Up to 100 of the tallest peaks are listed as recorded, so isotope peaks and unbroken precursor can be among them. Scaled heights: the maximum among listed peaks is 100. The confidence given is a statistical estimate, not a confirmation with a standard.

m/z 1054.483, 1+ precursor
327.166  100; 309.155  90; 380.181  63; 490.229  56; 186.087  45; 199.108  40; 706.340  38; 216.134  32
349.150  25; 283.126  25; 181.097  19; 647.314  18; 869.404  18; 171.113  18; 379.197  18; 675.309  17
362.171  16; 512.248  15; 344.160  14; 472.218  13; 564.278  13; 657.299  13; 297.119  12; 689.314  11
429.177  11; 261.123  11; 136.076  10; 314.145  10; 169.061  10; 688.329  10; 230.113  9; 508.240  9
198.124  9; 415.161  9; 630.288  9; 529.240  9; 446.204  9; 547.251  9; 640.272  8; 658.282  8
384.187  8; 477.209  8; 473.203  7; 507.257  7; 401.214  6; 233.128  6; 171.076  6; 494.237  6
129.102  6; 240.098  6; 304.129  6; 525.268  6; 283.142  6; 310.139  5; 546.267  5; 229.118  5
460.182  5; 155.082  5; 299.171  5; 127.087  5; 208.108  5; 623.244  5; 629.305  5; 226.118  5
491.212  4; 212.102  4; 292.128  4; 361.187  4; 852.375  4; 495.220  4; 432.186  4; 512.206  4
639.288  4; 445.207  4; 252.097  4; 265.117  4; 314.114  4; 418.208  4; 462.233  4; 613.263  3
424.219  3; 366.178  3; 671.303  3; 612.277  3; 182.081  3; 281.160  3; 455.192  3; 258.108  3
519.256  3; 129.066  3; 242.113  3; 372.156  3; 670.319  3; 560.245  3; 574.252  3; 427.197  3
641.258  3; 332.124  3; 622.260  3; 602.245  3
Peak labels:
ion	m/z
y1+	182.081
y2+	283.126
y3+	380.181
y4+	508.240
y6+	706.340
y7+	869.404
b2+	186.087
b3+	349.150
b4+	446.204
b5+	547.251
b6+	675.309
y2-H2O+	265.117
y3-H2O+	362.171
y4-H2O+	490.229
y4-NH3+	491.212
y6-H2O+	688.329
y6-NH3+	689.314
y7-NH3+	852.375
b4-NH3+	429.177
b5-H2O+	529.240
b6-H2O+	657.299
b6-NH3+	658.282
a4+	418.208
a5+	519.256
a6+	647.314
internal PTQ-H2O	309.155
internal PTQ	327.166
internal PTQP	424.219
internal PTQPT	525.268
immonium Y	136.076
Rank 1: GQYPTQPTY
Confidence in the match: confident, 99%
Intensity explained: 56%; Bond coverage: 7 of 8; Measured neutral mass: 1053.476 Da; Order taken from the database: G1-Q2

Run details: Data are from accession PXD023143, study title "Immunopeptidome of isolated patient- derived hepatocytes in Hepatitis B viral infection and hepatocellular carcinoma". Sample from Homo sapiens. Conditions of this sample: extract: HLA-I bound peptides (immunoprecipitation). The workflow contained no protease digestion step. Tandem mass spectra were obtained on Orbitrap Fusion Lumos by means of HCD fragmentation.